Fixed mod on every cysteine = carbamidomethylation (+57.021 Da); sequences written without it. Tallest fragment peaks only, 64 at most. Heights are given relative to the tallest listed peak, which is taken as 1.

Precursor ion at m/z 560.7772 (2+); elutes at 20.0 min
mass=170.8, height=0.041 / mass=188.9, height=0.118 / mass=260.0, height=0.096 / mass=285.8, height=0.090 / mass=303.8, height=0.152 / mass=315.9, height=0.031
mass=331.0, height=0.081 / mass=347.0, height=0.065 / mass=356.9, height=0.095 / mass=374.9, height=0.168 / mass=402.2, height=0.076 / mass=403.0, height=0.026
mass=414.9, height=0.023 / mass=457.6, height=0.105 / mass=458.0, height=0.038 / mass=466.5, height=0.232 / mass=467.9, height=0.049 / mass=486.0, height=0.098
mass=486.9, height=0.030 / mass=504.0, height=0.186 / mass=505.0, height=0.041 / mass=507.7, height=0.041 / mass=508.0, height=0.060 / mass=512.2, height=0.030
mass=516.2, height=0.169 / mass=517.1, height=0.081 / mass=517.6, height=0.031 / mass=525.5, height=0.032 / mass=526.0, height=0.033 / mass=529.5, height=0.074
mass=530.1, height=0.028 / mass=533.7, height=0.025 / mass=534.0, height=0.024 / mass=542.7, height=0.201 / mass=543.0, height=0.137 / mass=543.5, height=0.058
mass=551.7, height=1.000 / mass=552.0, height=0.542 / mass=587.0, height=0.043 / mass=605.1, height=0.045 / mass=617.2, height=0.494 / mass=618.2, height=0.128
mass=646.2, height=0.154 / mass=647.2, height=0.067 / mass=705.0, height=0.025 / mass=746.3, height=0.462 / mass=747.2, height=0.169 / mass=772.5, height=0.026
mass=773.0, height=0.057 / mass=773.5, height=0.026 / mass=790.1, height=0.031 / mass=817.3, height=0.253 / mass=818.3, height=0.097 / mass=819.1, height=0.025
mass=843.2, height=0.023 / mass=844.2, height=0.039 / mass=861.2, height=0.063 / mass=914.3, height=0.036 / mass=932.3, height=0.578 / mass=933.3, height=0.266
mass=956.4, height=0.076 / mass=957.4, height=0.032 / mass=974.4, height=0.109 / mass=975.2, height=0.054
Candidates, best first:
* STDAETNAALK - 99%
Modifications: none; Monoisotopic mass: 1119.5408 Da; Precursor error: -0.8 ppm; Share of listed intensity explained: 74%; Bonds covered: 9 of 10; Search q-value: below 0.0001; Neutral mass: 1119.540 Da
Peak identities: 188.9 [b2], 260.0 [y2], 285.8 [b3-H2O], 303.8 [b3], 331.0 [y3], 347.0 [a4], 356.9 [b4-H2O], 374.9 [b4], 402.2 [y4], 403.0 [y4 isotope], 457.6 [y9-H2O++], 466.5 [y9++], 486.0 [b5-H2O], 486.9 [b5-H2O isotope], 504.0 [b5], 505.0 [b5 isotope], 516.2 [y5], 551.7 [p-H2O++], 587.0 [b6-H2O], 605.1 [b6], 617.2 [y6], 618.2 [y6 isotope], 746.3 [y7], 747.2 [y7 isotope], 790.1 [b8], 817.3 [y8], 818.3 [y8 isotope], 843.2 [b9-H2O], 844.2 [b9-NH3], 861.2 [b9], 914.3 [y9-H2O], 932.3 [y9], 933.3 [y9 isotope], 956.4 [b10-H2O], 974.4 [b10], 975.2 [b10 isotope]

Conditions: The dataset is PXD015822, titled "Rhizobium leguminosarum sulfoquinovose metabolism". The sample was obtained from Rhizobium cf. leguminosarum. Sample conditions: material: whole cell lysate; treatment: sulfoquinovose. Enzyme: trypsin. The peptide ions were fragmented by CID; the mass spectrometer was LTQ Orbitrap Elite. Fragment m/z values are accurate only to about 0.5.